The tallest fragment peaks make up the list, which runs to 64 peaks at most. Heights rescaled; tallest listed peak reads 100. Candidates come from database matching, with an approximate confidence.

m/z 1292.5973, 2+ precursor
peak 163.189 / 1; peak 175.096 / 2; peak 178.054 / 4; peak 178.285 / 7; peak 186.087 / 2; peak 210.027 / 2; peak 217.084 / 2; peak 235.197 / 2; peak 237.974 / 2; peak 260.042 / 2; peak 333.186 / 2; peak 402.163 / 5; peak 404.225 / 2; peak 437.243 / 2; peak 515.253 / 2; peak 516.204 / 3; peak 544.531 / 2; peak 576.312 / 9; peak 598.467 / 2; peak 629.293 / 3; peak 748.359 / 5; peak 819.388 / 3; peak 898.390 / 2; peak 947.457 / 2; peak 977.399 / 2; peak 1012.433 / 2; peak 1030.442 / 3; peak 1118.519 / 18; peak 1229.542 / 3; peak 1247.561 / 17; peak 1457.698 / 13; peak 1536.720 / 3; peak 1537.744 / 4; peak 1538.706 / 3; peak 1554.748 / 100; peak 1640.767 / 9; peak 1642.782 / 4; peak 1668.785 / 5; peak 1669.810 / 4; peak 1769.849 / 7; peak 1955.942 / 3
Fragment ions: 1554.748 y16; 1118.519 y12; 1247.561 y13; 1457.698 y15; 576.312 y6; 1769.849 y18; 1668.785 y17; 748.359 y8; 402.163 b4; 1537.744 y16-NH3; 819.388 y9; 1030.442 b10; 629.293 b6; 1536.720 y16-H2O; 1229.542 y13-H2O; 404.225 y4; 515.253 b5; 333.186 y3; 947.457 y10; 1012.433 b10-H2O; 186.087 int. GQ; 437.243 int. PPIE; 217.084 b2; 898.390 b9-H2O
Putative peptide: SEGQLNGETNPPIEGNQAGDTAASAR
How sure: near certain
Not ruled out: none in contention
Modified residues: none
Monoisotopic mass: 2583.1797 Da
Error: +0.1 ppm
Matched intensity: 80%
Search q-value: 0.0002
Protein match: Protein SON (Son, Q9QX47)
Precursor neutral mass: 2583.180 Da

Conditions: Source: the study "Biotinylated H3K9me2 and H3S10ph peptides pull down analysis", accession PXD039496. This one is from Mus musculus. Recorded for this sample: strain: EGFP-SSC cell line; material: spermatogonial stem cell lysate; treatment: H3S10ph peptide bait; time: 48 h differentiation co-culture; extract: biotin-streptavidin peptide pull-down, on-bead digest. The peptides come from proteins digested with trypsin. Instrument: Orbitrap Fusion Lumos. Fragment peaks have been charge-reduced to 1+ wherever their charge could be determined.